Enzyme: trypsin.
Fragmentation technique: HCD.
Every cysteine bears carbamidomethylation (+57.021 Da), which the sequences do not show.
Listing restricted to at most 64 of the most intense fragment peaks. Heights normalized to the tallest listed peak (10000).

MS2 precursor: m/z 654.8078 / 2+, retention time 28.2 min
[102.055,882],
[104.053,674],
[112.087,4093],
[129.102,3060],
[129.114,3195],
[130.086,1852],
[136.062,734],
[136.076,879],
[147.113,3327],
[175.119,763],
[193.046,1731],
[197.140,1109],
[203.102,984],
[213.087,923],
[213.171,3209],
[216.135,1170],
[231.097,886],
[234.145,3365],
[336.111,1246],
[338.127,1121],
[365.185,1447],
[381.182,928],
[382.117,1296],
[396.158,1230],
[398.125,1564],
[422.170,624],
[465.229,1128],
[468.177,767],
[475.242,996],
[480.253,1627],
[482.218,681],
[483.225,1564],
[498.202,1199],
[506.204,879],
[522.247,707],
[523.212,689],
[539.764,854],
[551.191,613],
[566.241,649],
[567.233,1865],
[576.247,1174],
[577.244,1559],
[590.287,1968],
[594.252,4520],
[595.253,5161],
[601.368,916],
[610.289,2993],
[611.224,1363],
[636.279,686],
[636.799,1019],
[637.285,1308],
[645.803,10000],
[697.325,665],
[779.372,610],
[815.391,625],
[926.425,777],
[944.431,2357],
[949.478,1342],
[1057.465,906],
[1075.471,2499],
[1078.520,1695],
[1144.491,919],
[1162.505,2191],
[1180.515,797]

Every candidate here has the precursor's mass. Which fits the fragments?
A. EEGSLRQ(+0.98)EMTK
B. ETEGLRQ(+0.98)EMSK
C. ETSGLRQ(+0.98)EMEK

Answer: B

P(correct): 99%
Matched peaks:
ion	m/z
y1	147.113
y2	234.145
y3	365.185
y6	779.372
y8	949.478
y8++	475.242
y9	1078.520
y9++	539.764
y10++	590.287
b2	231.097
b7	815.391
b8	944.431
b9	1075.471
b10	1162.505
y1-H2O	129.102
y1-NH3	130.086
y2-H2O	216.135
y6-H2O++	381.182
b2-H2O	213.087
b8-H2O	926.425
b9-H2O	1057.465
b10-H2O	1144.491
a1	102.055
a2	203.102
precursor-H2O++	645.803
M immonium	104.053
R-NH3 immonium	112.087
R immonium	129.114